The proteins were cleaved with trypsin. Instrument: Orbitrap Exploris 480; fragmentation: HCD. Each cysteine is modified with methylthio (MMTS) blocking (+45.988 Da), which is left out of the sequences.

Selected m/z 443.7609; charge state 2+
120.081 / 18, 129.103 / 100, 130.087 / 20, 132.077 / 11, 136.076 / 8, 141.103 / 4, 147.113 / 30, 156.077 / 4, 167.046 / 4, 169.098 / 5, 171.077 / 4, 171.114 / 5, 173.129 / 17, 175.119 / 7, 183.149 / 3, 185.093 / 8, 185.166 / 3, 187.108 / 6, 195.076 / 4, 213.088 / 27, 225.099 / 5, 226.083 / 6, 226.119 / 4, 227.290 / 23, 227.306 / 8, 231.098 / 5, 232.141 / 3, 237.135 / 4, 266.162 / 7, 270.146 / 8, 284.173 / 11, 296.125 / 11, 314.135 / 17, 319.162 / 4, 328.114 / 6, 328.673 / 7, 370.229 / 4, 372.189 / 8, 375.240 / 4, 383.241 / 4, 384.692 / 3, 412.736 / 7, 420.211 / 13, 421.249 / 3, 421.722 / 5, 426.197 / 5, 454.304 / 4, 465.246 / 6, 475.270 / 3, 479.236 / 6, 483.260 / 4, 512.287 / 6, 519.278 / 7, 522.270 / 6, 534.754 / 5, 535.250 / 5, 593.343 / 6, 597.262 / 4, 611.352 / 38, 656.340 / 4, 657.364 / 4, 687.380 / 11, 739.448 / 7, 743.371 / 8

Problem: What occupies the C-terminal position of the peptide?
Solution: The residue is lysine (K).

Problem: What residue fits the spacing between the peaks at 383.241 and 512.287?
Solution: That is a gap of 129.046, so it matches glutamate (E) (residue mass 129.043).

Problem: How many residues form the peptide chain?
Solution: 7 residues long.

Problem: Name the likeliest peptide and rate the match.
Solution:
1. FKVEVHK: very high

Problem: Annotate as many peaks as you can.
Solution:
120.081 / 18 [imm. F], 129.103 / 100 [y1-H2O], 130.087 / 20 [y1-NH3], 132.077 / 11 [n/a], 136.076 / 8 [n/a], 141.103 / 4 [n/a], 147.113 / 30 [y1], 156.077 / 4 [n/a], 167.046 / 4 [n/a], 169.098 / 5 [n/a], 171.077 / 4 [n/a], 171.114 / 5 [n/a], 173.129 / 17 [n/a], 175.119 / 7 [n/a], 183.149 / 3 [n/a], 185.093 / 8 [n/a], 185.166 / 3 [n/a], 187.108 / 6 [n/a], 195.076 / 4 [n/a], 213.088 / 27 [n/a], 225.099 / 5 [n/a], 226.083 / 6 [n/a], 226.119 / 4 [n/a], 227.290 / 23 [n/a], 227.306 / 8 [n/a], 231.098 / 5 [n/a], 232.141 / 3 [n/a], 237.135 / 4 [n/a], 266.162 / 7 [y2-H2O], 270.146 / 8 [n/a], 284.173 / 11 [y2], 296.125 / 11 [n/a], 314.135 / 17 [n/a], 319.162 / 4 [n/a], 328.114 / 6 [n/a], 328.673 / 7 [n/a], 370.229 / 4 [y6 2+], 372.189 / 8 [n/a], 375.240 / 4 [b3], 383.241 / 4 [y3], 384.692 / 3 [n/a], 412.736 / 7 [n/a], 420.211 / 13 [n/a], 421.249 / 3 [n/a], 421.722 / 5 [n/a], 426.197 / 5 [n/a], 454.304 / 4 [n/a], 465.246 / 6 [int. VEVH], 475.270 / 3 [n/a], 479.236 / 6 [n/a], 483.260 / 4 [n/a], 512.287 / 6 [y4], 519.278 / 7 [n/a], 522.270 / 6 [n/a], 534.754 / 5 [n/a], 535.250 / 5 [n/a], 593.343 / 6 [y5-H2O], 597.262 / 4 [n/a], 611.352 / 38 [y5], 656.340 / 4 [n/a], 657.364 / 4 [n/a], 687.380 / 11 [n/a], 739.448 / 7 [y6], 743.371 / 8 [n/a]

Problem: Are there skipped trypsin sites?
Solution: The sequence shows 1: after K2.

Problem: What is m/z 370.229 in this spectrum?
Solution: Ion y6 2+ is the peak at m/z 370.229: the last 6 residues (KVEVHK), charge 2+.

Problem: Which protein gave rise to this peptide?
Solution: Cysteine proteinase inhibitor 6 (CYS6, Q8H0X6), residues 212 to 218 (other genes whose proteins hold it: 2).